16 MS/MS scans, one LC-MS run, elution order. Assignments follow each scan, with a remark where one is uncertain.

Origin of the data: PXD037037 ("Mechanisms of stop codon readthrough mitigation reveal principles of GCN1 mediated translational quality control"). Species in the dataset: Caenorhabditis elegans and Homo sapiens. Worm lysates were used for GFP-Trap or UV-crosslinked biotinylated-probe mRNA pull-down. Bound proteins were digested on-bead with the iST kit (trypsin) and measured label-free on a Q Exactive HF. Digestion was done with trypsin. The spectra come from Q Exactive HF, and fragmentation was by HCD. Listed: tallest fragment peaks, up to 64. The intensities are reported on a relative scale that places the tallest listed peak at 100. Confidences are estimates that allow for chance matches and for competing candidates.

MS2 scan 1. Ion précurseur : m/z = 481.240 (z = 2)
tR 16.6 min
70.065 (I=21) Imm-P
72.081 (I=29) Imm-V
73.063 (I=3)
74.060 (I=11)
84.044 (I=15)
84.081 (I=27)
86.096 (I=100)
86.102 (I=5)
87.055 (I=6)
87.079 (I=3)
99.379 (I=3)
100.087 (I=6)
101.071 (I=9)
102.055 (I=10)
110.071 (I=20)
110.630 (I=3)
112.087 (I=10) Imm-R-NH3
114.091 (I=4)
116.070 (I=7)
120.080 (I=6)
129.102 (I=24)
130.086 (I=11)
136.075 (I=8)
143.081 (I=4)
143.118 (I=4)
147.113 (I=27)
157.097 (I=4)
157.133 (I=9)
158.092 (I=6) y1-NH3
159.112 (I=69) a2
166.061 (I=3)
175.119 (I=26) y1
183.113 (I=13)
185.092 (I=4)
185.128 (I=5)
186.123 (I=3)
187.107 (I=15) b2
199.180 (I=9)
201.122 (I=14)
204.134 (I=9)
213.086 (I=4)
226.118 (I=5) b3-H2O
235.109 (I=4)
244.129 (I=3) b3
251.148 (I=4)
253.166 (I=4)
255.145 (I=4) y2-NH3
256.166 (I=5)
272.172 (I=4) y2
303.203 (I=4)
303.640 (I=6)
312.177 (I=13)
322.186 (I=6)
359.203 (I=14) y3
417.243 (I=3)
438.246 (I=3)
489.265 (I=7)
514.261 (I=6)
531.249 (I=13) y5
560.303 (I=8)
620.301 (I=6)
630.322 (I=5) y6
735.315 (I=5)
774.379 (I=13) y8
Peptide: SVGSVGDSPR as its M+1 isotope
Certainty: 99%
Alternatives: none

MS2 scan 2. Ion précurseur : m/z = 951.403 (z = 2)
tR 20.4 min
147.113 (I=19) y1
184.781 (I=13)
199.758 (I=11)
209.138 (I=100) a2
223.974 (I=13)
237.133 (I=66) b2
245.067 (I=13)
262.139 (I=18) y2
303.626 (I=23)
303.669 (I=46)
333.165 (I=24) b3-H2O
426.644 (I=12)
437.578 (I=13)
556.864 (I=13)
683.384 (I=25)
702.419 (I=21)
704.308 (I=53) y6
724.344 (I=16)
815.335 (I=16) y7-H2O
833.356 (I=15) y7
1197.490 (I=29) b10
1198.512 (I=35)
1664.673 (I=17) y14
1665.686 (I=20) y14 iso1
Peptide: HVNSNQC(+57.02)LDEPSEEDK as its M+1 isotope
Certainty: 90%
Alternatives: none

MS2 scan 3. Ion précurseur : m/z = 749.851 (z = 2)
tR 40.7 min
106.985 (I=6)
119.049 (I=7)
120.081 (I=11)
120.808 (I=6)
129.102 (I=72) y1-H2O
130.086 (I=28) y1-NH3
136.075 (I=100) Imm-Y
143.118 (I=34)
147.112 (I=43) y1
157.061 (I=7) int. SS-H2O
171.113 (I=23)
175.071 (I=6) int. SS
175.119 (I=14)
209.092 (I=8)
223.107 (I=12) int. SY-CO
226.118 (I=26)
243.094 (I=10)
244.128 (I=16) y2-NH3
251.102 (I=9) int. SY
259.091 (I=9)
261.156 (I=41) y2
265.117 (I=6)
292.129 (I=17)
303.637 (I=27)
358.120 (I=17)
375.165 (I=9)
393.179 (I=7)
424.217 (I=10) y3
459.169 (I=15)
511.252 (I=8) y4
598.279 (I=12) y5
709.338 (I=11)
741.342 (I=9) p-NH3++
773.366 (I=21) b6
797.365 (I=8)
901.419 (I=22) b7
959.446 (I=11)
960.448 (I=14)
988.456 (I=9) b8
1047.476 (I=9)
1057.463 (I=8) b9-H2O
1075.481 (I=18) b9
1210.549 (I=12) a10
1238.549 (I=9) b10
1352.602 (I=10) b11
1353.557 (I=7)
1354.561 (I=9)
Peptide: N(+0.98)C(+57.02)RDLLQSSYNK
Certainty: 95%
Alternatives: none

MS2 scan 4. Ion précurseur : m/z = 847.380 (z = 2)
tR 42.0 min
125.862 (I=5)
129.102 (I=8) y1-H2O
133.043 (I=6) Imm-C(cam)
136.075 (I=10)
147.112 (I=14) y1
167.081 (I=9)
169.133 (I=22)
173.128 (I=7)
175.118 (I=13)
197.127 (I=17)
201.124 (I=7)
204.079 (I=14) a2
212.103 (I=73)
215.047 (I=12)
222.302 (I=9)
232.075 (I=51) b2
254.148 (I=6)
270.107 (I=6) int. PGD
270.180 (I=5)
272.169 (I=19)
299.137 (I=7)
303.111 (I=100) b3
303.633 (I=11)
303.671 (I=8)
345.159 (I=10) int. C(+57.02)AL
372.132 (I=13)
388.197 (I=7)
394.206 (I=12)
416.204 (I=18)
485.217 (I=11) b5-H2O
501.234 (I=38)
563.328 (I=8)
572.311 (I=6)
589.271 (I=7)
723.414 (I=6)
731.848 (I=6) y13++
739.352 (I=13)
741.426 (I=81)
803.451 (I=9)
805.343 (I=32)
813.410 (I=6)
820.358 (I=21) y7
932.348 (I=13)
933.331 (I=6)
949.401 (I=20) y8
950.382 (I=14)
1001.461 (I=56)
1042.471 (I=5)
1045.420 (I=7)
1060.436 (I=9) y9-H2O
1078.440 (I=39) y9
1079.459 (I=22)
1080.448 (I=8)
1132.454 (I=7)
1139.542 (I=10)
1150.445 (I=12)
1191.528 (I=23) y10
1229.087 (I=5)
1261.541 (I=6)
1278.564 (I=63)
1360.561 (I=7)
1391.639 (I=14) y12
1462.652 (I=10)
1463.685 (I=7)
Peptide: AC(+57.02)ALSIEESC(+57.02)R(+0.98)PGDK
Certainty: 55%
Alternatives: other (prob. 45%)

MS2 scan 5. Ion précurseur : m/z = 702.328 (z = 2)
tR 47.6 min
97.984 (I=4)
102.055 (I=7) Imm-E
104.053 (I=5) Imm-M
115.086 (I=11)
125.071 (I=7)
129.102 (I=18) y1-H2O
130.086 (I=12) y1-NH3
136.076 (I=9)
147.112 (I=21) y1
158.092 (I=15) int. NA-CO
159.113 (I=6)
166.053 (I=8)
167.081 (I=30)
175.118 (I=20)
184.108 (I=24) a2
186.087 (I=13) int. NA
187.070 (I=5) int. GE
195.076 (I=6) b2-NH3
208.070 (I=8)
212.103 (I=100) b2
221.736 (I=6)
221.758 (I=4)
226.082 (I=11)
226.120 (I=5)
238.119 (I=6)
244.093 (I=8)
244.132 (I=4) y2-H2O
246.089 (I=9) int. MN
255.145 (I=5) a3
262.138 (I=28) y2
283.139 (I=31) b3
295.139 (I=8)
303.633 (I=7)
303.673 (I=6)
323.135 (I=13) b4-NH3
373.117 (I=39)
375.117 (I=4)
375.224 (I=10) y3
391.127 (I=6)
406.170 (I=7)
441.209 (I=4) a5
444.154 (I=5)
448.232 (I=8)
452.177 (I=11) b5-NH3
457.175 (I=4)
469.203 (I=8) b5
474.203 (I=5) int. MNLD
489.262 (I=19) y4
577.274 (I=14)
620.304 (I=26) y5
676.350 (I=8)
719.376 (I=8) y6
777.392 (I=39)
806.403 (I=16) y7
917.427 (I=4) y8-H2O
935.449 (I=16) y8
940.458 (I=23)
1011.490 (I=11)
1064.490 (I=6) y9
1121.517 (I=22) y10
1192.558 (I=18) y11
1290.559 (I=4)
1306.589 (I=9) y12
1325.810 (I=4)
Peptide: PNAGEESVMNLDK
Certainty: 99%
Alternatives: none

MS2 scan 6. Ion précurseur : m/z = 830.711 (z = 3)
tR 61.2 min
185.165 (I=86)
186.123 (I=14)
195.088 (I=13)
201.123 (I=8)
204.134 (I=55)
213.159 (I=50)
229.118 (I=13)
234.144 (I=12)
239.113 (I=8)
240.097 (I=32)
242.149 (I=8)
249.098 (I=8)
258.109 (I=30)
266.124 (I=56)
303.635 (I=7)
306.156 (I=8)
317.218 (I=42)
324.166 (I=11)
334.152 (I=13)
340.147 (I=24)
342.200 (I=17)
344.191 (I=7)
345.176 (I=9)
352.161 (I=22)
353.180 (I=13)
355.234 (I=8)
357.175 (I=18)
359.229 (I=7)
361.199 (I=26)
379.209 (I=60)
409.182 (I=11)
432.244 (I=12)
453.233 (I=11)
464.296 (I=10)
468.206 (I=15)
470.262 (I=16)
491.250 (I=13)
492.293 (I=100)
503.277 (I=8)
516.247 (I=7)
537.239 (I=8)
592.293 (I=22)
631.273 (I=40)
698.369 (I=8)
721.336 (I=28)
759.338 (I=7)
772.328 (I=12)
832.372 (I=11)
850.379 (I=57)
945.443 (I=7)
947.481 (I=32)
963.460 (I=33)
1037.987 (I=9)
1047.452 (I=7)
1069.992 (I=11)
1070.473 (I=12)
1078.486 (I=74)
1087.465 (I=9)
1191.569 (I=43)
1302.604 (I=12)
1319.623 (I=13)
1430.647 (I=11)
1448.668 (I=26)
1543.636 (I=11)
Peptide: unknown

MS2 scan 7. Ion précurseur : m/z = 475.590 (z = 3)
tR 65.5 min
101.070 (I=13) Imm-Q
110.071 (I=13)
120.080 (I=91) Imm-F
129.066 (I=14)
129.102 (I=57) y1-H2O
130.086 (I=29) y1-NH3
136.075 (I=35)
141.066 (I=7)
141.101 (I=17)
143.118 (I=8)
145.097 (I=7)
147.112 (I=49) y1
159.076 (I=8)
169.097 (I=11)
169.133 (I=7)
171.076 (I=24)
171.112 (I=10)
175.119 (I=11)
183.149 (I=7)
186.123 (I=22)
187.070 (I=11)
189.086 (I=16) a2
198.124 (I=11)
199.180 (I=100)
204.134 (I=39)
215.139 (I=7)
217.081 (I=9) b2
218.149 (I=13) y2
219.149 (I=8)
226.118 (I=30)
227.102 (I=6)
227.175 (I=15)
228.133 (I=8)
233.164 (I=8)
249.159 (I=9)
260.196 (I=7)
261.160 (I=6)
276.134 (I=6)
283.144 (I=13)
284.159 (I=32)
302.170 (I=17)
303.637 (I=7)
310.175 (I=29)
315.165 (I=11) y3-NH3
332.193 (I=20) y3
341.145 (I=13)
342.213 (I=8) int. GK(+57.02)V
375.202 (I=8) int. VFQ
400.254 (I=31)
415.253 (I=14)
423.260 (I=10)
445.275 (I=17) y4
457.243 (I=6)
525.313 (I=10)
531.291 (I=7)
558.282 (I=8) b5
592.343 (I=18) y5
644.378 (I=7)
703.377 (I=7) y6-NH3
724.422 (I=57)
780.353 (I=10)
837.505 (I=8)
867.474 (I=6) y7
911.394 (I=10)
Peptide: TDGK(+57.02)VFQFLNAK
Certainty: 50%
Alternatives: (+57.02)-TDGKVFQFLNAK (prob. 25%); other (prob. 25%)
The fragments leave the site open.

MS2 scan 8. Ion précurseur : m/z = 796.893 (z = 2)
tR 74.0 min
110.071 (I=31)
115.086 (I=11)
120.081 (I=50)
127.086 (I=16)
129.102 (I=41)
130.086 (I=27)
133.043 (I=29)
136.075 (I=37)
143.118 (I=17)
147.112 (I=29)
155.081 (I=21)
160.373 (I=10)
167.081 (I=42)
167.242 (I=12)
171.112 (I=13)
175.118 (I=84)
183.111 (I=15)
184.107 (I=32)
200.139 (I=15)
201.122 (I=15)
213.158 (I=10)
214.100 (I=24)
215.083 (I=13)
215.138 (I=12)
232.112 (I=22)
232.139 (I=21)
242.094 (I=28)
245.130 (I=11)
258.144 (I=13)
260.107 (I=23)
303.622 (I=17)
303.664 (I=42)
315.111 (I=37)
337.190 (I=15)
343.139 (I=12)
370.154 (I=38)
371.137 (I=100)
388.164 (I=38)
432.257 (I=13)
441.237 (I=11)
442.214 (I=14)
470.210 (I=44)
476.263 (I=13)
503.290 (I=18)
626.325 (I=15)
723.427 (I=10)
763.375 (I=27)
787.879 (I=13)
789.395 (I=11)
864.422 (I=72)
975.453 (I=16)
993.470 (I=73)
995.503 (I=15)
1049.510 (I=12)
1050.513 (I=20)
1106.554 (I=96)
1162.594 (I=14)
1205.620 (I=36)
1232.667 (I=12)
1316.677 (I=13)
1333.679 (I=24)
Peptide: unknown

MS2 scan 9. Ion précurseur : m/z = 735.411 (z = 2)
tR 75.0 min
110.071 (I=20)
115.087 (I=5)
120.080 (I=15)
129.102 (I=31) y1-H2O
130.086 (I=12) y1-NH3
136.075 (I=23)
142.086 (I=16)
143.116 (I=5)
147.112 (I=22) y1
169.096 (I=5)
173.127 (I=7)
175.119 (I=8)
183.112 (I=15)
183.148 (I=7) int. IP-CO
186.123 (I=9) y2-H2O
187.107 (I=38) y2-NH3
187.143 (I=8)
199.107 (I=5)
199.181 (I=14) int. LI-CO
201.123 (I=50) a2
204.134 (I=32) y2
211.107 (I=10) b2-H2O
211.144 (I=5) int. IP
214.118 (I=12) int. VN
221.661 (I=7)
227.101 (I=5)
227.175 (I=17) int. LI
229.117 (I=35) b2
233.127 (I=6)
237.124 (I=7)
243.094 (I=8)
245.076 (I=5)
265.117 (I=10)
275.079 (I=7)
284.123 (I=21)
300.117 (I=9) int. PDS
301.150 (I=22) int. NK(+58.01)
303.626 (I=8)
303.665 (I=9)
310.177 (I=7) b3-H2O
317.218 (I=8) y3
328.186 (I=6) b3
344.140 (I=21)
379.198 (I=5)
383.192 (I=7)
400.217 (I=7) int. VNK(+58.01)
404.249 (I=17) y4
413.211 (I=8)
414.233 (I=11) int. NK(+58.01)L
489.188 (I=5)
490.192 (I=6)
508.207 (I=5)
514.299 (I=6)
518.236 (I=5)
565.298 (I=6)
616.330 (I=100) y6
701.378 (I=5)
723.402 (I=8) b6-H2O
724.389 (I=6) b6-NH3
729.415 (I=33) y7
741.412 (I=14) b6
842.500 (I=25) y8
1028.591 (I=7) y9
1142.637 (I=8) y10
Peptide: EVVNK(+58.01)LIPDSIGK
Certainty: 75%
Alternatives: other (prob. 25%)

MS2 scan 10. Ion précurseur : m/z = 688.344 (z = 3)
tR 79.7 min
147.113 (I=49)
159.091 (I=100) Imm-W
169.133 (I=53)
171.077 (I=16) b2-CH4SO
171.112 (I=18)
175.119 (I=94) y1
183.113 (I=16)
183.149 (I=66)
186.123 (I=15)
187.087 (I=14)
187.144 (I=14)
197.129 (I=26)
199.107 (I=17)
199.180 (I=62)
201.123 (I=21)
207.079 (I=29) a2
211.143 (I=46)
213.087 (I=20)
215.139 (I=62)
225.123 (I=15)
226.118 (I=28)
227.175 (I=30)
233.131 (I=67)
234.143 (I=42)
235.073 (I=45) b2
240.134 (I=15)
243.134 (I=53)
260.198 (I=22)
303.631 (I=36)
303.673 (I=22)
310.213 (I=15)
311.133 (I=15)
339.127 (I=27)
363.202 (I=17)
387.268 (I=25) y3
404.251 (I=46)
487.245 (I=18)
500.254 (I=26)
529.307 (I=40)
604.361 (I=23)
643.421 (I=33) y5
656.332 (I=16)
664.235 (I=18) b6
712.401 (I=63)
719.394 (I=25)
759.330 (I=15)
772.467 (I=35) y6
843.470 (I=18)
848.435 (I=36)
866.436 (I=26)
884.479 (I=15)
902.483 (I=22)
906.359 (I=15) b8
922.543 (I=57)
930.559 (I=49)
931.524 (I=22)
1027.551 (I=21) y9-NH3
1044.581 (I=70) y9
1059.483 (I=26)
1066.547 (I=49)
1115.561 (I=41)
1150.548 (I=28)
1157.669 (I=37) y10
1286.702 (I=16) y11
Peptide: M(+15.99)SGGWELELNGTEAK(+57.02)LVR
Certainty: 70%
Alternatives: other (prob. 30%)

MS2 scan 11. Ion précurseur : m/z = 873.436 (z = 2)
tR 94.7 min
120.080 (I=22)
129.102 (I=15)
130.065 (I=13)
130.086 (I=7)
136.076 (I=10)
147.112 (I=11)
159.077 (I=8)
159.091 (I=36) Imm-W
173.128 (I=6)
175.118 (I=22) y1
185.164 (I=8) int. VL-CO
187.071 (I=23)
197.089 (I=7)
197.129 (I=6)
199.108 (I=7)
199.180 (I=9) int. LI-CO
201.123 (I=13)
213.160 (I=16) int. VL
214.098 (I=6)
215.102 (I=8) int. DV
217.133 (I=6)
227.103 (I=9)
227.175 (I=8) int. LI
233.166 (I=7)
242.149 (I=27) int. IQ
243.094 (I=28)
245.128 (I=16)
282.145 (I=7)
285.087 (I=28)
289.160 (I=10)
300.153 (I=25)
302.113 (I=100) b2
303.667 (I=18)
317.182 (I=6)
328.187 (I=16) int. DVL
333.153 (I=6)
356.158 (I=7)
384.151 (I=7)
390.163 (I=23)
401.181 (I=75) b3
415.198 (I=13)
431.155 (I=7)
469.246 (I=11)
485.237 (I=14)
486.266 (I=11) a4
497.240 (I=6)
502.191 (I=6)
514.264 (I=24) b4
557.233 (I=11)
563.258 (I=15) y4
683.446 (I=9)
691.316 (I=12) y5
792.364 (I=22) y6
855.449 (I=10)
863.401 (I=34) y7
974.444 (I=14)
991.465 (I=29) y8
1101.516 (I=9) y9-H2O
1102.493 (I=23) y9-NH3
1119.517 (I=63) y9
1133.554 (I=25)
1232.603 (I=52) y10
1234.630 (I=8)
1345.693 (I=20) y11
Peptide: WDVLIQQATQC(+57.02)LN(+0.98)R
Certainty: 70%
Alternatives: WDVLIQQATQ(+0.98)C(+57.02)LNR (prob. 10%); other (prob. 20%)
The fragments leave the site open.

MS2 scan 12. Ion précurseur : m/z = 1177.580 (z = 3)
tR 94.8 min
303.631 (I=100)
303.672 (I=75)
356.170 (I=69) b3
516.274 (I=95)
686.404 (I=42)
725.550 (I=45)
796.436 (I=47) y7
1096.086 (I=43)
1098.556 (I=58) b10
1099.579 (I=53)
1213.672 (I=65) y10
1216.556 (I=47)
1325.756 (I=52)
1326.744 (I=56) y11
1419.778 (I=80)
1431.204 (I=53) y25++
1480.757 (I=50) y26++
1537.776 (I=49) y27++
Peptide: FAHTNVESLVNEYDDNGEGIILFR(+0.98)PSHLTNK
Certainty: 65%
Alternatives: FAHTNVESLVNEYDDN(+0.98)GEGIILFRPSHLTNK (prob. 10%); FAHTNVESLVNEYDDNGEGIILFRPSHLTN(+0.98)K (prob. 10%); other (prob. 15%)
The fragments leave the site open.

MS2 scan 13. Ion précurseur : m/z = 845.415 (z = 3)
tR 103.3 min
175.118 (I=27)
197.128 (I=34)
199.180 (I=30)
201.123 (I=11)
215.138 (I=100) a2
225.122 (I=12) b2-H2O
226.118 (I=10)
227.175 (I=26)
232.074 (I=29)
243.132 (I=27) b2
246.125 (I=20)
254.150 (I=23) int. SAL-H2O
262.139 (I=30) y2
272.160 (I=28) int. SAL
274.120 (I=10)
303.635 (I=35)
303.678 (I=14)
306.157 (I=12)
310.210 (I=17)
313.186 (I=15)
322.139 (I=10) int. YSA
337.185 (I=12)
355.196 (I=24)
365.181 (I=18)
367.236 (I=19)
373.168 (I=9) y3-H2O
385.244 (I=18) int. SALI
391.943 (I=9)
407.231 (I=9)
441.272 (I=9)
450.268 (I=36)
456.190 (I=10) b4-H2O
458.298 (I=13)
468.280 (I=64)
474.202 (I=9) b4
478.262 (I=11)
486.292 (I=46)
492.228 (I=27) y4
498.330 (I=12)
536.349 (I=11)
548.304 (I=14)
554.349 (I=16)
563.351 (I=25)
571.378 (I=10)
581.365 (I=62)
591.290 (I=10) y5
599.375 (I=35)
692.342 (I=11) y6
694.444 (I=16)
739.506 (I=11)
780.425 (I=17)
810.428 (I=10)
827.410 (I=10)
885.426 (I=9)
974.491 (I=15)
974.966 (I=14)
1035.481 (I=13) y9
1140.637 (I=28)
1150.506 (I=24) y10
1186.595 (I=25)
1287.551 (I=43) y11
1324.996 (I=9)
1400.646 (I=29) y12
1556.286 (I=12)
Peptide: ELAC(+57.02)IYSALILHDDEVTVTEDK
Certainty: 99%
Alternatives: none

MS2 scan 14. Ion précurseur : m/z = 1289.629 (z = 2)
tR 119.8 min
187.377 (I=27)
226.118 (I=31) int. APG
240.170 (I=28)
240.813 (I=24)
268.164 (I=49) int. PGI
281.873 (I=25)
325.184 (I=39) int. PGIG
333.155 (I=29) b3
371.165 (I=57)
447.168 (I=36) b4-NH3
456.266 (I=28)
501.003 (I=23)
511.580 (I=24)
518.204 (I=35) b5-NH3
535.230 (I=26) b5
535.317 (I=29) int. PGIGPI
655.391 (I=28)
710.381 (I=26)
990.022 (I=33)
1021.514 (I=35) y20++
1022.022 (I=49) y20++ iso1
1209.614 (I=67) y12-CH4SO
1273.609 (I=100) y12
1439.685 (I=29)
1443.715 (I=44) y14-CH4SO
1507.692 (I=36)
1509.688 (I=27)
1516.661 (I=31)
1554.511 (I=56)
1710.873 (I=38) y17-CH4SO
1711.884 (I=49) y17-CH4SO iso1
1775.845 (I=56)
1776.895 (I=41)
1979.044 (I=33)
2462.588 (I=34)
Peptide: QFGMAPGIGPISFPEAQEGLM(+15.99)GIGR as its M+2 isotope
Certainty: 55%
Alternatives: other (prob. 45%)

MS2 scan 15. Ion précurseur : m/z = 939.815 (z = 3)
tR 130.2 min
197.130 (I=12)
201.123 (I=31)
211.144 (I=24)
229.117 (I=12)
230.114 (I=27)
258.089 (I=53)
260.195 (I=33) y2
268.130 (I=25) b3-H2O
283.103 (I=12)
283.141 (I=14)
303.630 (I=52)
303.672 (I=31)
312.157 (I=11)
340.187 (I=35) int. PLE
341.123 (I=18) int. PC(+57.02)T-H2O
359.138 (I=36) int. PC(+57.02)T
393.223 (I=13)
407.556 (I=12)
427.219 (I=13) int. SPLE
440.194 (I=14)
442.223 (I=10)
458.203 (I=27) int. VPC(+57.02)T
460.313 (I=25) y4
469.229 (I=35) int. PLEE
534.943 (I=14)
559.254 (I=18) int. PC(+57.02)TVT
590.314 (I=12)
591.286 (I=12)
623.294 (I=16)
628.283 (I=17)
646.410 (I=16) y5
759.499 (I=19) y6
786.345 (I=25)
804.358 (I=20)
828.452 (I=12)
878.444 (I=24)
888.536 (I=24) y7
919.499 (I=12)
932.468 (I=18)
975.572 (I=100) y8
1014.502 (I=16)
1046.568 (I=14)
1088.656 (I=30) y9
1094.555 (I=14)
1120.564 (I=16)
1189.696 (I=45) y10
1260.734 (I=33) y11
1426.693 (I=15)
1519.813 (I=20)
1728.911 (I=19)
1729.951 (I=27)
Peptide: GEVPC(+57.02)TVTSASPLEEATLSELK(+58.01)TVLK
Certainty: 40%
Alternatives: other (prob. 60%)

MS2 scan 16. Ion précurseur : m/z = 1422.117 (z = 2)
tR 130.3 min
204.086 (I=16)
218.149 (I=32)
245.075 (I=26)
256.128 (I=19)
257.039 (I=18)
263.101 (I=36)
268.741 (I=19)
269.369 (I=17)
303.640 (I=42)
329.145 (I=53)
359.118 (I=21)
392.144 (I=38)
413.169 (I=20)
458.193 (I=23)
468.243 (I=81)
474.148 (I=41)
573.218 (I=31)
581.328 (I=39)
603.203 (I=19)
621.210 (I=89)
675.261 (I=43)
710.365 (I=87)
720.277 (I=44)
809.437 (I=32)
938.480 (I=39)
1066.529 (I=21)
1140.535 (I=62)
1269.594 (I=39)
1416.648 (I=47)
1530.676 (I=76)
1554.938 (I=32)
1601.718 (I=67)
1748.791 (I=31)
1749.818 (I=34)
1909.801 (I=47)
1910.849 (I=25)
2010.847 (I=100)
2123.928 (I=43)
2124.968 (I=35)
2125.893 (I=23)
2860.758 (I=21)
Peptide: no reliable match